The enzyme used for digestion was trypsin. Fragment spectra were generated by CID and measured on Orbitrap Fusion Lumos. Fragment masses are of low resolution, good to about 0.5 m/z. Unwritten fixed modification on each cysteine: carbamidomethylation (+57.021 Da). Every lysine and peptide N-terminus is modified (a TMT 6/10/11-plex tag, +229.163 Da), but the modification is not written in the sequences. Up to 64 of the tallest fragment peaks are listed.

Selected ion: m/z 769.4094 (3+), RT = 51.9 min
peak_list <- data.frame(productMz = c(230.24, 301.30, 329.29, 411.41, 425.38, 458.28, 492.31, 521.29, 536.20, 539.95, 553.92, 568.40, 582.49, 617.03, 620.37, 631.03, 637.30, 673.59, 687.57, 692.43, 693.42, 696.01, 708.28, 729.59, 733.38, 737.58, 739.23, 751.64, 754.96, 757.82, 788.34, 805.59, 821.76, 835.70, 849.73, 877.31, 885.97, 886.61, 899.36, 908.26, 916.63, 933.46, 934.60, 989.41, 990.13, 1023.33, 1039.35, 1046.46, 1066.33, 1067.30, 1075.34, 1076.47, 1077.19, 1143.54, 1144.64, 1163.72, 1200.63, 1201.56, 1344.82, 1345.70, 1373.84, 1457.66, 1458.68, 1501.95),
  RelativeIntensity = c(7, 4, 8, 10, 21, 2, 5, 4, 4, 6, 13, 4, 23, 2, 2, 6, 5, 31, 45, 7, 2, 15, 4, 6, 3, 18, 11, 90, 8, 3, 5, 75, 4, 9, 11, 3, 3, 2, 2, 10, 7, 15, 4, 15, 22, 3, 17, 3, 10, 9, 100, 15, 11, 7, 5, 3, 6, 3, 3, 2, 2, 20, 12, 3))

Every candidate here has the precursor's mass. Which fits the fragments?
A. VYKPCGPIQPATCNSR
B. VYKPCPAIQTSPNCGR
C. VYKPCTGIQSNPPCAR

Option A. Compare the matched b and y ions: 28 for A, 11 for B and 12 for C.

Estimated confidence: 0.99
Marked peaks:
536.20 → y4
637.30 → y5
708.28 → y6
805.59 → y7
933.46 → y8
1046.46 → y9
1143.54 → y10
1200.63 → y11
1457.66 → y13
729.59 → y13^2
908.26 → y14^2
989.41 → y15^2
329.29 → b1
492.31 → b2
849.73 → b3
425.38 → b3^2
553.92 → b5^2
1163.72 → b6
582.49 → b6^2
631.03 → b7^2
1373.84 → b8
687.57 → b8^2
1501.95 → b9
751.64 → b9^2
835.70 → b11^2
1023.33 → b14^2
620.37 → y5-NH3
788.34 → y7-NH3
301.30 → a1
821.76 → a3
934.60 → y8 13C
1144.64 → y10 13C
1201.56 → y11 13C
1458.68 → y13 13C